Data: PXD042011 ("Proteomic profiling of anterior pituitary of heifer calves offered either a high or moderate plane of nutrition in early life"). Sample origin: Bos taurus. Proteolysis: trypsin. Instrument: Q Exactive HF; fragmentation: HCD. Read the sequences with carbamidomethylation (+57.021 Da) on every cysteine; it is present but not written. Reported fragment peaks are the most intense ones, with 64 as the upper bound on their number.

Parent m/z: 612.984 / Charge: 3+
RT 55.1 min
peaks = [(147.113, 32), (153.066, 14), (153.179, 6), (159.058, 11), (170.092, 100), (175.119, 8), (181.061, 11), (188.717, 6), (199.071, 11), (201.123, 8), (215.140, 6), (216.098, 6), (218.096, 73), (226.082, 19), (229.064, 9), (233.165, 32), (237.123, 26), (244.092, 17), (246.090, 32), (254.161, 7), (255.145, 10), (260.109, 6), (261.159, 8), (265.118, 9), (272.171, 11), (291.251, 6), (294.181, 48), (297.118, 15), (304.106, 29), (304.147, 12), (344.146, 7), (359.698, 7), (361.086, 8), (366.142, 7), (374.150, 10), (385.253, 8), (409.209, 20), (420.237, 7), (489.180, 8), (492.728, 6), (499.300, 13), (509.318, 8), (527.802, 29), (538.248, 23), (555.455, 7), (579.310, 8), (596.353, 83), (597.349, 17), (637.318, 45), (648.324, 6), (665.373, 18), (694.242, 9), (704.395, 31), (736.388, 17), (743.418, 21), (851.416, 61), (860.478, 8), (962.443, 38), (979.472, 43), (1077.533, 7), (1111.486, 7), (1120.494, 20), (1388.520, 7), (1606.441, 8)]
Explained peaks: [(175.119, "y1"), (216.098, "a2"), (226.082, "b2-H2O"), (244.092, "b2"), (254.161, "y2-H2O"), (255.145, "y2-NH3"), (272.171, "y2"), (297.118, "b3-H2O"), (385.253, "y3"), (499.300, "y4"), (596.353, "y5"), (704.395, "y12++"), (743.418, "y6")]
Proposed peptide: ENADPRPSVQFPNLPR [0.99]
Monoisotopic mass: 1835.9278 Da
Matched intensity: 21%
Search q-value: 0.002
Source protein: DNA damage inducible 1 homolog 2 (DDI2, G3MYQ6)
Location: 78-93
Species: Bos taurus
Measured neutral mass: 1835.930 Da
Residues whose order the peaks leave open: E1-N2, A3-D4, P5-Q10
Looks chimeric with: NMQDVVEDFK/2 at m/z 612.78, with y1 147.113, b2 246.090, y2 294.181, b3 374.150, y3 409.209, y4 538.248, y5 637.318, y6 736.388, y7 851.416, y8 979.472